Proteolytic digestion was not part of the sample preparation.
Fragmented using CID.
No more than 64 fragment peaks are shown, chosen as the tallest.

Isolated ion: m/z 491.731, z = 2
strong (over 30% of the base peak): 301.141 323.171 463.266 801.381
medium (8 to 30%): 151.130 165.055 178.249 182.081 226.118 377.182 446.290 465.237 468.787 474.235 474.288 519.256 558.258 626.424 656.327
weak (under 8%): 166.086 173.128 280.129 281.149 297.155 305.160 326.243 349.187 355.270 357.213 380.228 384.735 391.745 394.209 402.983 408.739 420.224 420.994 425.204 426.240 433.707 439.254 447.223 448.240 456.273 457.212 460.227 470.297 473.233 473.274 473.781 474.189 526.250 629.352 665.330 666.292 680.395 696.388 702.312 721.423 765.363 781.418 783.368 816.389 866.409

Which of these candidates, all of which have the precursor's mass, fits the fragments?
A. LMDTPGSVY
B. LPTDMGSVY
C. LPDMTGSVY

Option C, LPDMTGSVY.

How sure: 0.99
Annotated peaks:
m/z 182.081: y1
m/z 281.149: y2
m/z 425.204: y4
m/z 457.212: b4
m/z 526.250: y5
m/z 558.258: b5
m/z 702.312: b7
m/z 783.368: b8-H2O
m/z 801.381: b8